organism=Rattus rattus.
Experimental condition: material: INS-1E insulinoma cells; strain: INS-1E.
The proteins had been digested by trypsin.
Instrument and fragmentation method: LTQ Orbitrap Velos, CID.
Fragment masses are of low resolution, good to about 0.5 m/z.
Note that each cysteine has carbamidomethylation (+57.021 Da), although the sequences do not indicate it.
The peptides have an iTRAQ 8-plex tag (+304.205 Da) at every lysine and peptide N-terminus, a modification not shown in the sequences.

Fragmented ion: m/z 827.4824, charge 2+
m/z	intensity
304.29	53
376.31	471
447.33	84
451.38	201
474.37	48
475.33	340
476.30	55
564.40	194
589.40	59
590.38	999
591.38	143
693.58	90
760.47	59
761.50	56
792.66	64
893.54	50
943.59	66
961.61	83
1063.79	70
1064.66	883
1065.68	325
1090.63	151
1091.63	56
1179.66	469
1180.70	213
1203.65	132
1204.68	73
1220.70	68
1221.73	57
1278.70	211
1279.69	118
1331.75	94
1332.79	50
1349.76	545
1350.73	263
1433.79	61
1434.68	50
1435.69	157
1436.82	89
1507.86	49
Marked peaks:
b3 590.38
y7 1064.66
b1 376.31
y8 1179.66
b2 475.33
y7 13C 1065.68
y8 13C 1180.70
y9 1278.70
y1 451.38
y2 564.40
b8 1090.63
b3 13C 591.38
b9 1203.65
y9 13C 1279.69
y3 693.58
a2 447.33
b7 961.61
b9 13C 1204.68
b7-H2O 943.59
y4 792.66
b8 13C 1091.63
b2 13C 476.30
y5 893.54
Call: AVDGNTVELK, probability 99%
Modified residues: only the fixed ones
Chemical formula: C58[13C]14H124N18[15N]2O23
Calculated monoisotopic mass: 1652.9559 Da
Precursor mass error: -3.4 ppm
Cleavages seen: 8 of 9
Protein: Heterogeneous nuclear ribonucleoprotein A0 (Hnrnpa0, A0ABK0LU98)
Protein positions: 71-80
Neutral mass: 1652.950 Da
Peptide ends: one end was not made by the enzyme
Residues the ladder does not order: G4-N5